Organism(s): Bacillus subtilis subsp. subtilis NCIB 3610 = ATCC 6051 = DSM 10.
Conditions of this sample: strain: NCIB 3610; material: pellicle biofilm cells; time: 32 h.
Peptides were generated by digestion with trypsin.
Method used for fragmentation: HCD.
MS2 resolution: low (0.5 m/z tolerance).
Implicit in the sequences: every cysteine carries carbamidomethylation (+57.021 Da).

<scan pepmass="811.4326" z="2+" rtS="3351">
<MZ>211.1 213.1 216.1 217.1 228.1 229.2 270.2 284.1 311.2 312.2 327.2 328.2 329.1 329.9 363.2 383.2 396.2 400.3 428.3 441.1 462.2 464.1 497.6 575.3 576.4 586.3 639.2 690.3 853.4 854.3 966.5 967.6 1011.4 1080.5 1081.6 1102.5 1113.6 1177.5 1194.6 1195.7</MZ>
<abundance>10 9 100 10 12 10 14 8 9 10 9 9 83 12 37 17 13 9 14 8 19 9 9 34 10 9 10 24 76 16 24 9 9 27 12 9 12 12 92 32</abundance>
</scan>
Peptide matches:
#1 TNLVNNIYDLVSTR - 0.99
PTMs: none; Chemical formula: C70H116N20O24; Calculated mass: 1620.8471 Da; Precursor error: +2.2 ppm; Explained intensity: 74%; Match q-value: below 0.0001; Taxon: Bacillus subtilis; Precursor neutral mass: 1620.851 Da; Residues whose order the peaks leave open: T1-N2, S12-R14
Fragment ions: 216.1 = b2, 311.2 = b3-H2O, 312.2 = b3-NH3, 329.1 = b3, 363.2 = y3, 400.3 = a4, 428.3 = b4, 462.2 = y4, 575.3 = y5, 576.4 = y5 isotope, 690.3 = y6, 853.4 = y7, 854.3 = y7 isotope, 966.5 = y8, 967.6 = y8 isotope, 1080.5 = y9, 1081.6 = y9 isotope, 1194.6 = y10, 1195.7 = y10 isotope